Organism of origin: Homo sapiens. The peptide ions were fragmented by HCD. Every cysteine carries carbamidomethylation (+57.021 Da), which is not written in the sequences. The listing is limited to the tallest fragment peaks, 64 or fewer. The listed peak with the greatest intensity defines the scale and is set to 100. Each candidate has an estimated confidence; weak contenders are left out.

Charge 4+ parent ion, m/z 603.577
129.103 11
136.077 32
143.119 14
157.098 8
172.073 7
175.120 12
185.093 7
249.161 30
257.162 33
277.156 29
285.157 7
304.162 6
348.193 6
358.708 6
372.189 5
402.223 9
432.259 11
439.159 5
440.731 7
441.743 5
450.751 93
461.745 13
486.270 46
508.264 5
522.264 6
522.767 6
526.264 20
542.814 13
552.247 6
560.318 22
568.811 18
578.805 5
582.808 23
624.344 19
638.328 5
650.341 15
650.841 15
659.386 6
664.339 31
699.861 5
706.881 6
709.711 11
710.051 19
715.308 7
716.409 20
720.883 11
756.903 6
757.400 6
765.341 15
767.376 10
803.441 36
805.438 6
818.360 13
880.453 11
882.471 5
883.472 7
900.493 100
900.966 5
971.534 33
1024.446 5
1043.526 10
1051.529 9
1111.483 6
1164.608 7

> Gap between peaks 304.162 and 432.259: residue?
The peaks are 128.097 apart, matching lysine (K) with residue mass 128.095.

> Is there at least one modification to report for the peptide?
No reportable modification.

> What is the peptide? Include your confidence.
- GGGISLKHGDEIYIAPSGVQKER | secure

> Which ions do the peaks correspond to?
{"175.12": "y1", "304.16": "y2", "432.26": "y3", "560.32": "y4", "659.39": "y5", "716.41": "y6", "358.71": "y6++", "803.44": "y7", "402.22": "y7++", "900.49": "y8", "450.75": "y8++", "971.53": "y9", "486.27": "y9++", "542.81": "y10++", "624.34": "y11++", "709.71": "y19+++", "172.07": "b3", "285.16": "b4", "372.19": "b5", "461.75": "b10++", "1051.53": "b11", "526.26": "b11++", "1164.61": "b12", "582.81": "b12++", "664.34": "b13++", "720.88": "b14++", "883.47": "y8-NH3", "441.74": "y8-H2O++", "257.16": "a4", "129.10": "internal GV-CO", "157.10": "internal GV", "185.09": "internal PS", "249.16": "internal IY-CO", "277.16": "internal IY", "348.19": "internal YIA", "439.16": "internal HGDE", "136.08": "immonium Y", "710.05": "y19+++ isotope"}

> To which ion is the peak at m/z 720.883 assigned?
The ion b14++ gives the peak at m/z 720.883; it corresponds to the first 14 residues (GGGISLKHGDEIYI), charge 2+.

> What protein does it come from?
Methylthioribulose-1-phosphate dehydratase (APIP, Q96GX9), residues 45 to 67.